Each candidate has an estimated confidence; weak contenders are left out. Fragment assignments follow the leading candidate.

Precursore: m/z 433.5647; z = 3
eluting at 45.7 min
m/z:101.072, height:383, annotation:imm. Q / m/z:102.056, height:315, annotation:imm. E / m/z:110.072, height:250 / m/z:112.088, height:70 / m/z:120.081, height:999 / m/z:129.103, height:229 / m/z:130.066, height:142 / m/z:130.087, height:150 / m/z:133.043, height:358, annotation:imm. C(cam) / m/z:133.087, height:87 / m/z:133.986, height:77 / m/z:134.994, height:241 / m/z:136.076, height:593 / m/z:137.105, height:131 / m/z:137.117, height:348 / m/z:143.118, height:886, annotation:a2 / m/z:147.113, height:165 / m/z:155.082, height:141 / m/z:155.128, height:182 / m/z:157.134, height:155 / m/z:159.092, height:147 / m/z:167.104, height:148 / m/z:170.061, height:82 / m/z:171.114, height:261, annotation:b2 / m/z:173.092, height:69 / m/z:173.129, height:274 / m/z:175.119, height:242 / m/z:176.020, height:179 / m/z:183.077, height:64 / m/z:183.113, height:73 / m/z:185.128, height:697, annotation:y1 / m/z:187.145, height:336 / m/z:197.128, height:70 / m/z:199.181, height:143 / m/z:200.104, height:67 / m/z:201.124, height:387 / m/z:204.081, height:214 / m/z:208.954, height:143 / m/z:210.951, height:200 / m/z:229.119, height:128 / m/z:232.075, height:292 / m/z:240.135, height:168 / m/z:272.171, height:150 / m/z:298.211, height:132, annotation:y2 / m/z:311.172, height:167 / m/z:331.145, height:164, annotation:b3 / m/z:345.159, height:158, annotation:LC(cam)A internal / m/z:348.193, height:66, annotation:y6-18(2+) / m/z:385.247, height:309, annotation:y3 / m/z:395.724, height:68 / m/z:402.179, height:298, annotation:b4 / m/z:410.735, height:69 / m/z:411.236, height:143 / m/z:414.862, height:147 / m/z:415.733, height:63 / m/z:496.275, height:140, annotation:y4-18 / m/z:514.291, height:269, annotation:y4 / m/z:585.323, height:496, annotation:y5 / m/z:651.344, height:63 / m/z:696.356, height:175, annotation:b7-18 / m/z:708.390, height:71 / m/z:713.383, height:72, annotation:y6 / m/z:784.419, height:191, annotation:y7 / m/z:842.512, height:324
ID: GLC(cam)AIAQAESLR(+10) (firm, 99%)
Theoretical neutral mass: 1297.6688 Da
Matched intensity: 38%
Bond coverage: 10 of 11
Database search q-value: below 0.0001
Protein match: Small ribosomal subunit protein uS3 (RPS3, P23396)
Position in protein: 95-106
Observed mass: 1297.672 Da
Residues whose order the peaks leave open: G1-L2

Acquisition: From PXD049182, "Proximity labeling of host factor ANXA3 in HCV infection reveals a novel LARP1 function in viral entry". Recorded for this sample: organism: Homo sapiens; hepatitis C virus; strain: Huh7.5; material: cell lysate streptavidin pull-down; extract: biotinylated proteins, streptavidin enrichment, in-gel trypsin digest. The proteins were cleaved with trypsin. Spectra were recorded on Q Exactive using HCD fragmentation.